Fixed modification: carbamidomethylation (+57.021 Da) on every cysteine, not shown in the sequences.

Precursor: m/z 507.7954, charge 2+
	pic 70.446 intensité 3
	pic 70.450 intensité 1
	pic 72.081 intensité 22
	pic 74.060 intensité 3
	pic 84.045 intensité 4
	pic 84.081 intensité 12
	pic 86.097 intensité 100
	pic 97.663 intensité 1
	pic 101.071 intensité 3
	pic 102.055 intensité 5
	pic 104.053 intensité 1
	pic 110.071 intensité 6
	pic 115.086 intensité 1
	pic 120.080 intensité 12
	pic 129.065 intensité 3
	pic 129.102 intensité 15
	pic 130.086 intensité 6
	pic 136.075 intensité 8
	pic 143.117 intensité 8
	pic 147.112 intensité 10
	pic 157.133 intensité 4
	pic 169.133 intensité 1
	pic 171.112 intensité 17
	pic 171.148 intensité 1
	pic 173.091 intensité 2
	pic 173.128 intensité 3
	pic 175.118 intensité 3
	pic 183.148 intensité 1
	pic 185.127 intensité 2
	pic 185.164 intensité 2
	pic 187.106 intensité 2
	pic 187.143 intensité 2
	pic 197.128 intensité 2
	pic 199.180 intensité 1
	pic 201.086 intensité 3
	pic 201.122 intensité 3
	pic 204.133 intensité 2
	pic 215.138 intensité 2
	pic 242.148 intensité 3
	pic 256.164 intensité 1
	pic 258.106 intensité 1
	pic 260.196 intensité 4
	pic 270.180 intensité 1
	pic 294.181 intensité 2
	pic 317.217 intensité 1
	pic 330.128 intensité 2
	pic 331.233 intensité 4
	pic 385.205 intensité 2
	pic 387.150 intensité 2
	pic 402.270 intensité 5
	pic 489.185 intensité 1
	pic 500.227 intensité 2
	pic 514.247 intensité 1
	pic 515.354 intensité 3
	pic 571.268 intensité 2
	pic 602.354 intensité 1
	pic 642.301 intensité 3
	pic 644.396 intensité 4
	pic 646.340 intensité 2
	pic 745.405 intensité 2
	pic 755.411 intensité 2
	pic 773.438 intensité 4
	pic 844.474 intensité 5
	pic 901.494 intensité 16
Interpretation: IGAEEIAALK
Chance of being right: 0.99
Not ruled out: none in contention
Chemical formula: C45H79N11O15 | Monoisotopic mass: 1013.5757 Da | Precursor mass error: +0.5 ppm | Bond coverage: 9 of 9 | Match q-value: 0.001
Explained peaks: 86.097 is L/I immonium; 171.112 is b2; 901.494 is y9; 129.102 is y1-H2O; 84.081 is K-NH3 immonium; 147.112 is y1; 143.117 is a2; 130.086 is y1-NH3; 844.474 is y8; 402.270 is y4; 102.055 is E immonium; 773.438 is y7; 644.396 is y6; 260.196 is y2; 157.133 is int. IA-CO; 331.233 is y3; 84.045 is E-H2O immonium; 515.354 is y5; 201.086 is int. AE; 242.148 is b3; 101.071 is int. GA-CO; 129.065 is int. GA; 185.127 is int. IA; 173.091 is int. AE-CO; 387.150 is int. GAEE; 385.205 is int. EIAA; 330.128 is int. AEE; 258.106 is int. GAE; 256.164 is int. IAA

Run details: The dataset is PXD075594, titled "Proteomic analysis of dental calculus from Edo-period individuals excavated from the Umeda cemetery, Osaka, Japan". Sample conditions: organism: Homo sapiens; material: dental calculus (archaeological). Proteins were cut into peptides with trypsin. Run on Q Exactive Plus, fragmented with HCD.